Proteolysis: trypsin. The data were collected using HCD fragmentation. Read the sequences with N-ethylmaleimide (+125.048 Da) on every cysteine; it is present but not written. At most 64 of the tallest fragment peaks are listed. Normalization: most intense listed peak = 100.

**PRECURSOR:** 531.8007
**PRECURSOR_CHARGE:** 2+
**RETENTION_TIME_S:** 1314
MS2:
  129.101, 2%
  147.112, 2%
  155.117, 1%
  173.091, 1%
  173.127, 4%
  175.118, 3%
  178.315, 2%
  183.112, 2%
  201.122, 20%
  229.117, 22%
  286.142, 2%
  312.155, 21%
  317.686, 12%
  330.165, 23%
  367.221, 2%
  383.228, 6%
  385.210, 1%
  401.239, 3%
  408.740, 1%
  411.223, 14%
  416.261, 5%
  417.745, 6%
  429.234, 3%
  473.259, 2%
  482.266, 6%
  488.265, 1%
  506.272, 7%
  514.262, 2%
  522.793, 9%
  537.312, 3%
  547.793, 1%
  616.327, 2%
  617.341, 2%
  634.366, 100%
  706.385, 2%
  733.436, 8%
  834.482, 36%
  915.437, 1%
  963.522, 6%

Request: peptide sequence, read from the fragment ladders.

The precursor at m/z 531.8007 with charge 2+ has a neutral mass of 1061.587 Da.

y fragments, read from the C-terminus, starting with one water and one proton (19.018):
y1 147.112: +128.094 = K
y 537.312: +390.200 = residues not identified by this step
y 634.366: +97.054 = P
y 733.436: +99.070 = V
y 834.482: +101.046 = T
y 963.522: +129.040 = E
Interval from the last y ion to the full peptide (MH+): 99.07 = V

b series, N-terminal residue first, counted from a proton (1.007):
b2 229.117: +228.110 = a gap that fits D + L/I, or E + V, or M + P (order open)
b3 330.165: +101.048 = T
b4 429.234: +99.069 = V

Combined: VETVP{390.200}K. These steps give only the mass of each gap.

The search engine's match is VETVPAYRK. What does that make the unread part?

Gap 390.200 -> AYR (390.202)
Total: 1061.587 Da calculated, 1061.587 Da from the precursor.

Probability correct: 99%
Matched peaks: [(129.101, "y(1)-H2O+"), (147.112, "y(1)+"), (201.122, "a(2)+"), (229.117, "b(2)+"), (312.155, "b(3)-H2O+"), (317.686, "y(5)++"), (330.165, "b(3)+"), (367.221, "y(6)++"), (401.239, "a(4)+"), (408.740, "y(7)-H2O++"), (411.223, "b(4)-H2O+"), (417.745, "y(7)++"), (429.234, "b(4)+"), (473.259, "y(8)-H2O++"), (482.266, "y(8)++"), (488.265, "int PAYR"), (522.793, "p-H2O++"), (537.312, "y(4)+"), (617.341, "y(5)-NH3+"), (634.366, "y(5)+"), (733.436, "y(6)+"), (834.482, "y(7)+"), (963.522, "y(8)+")]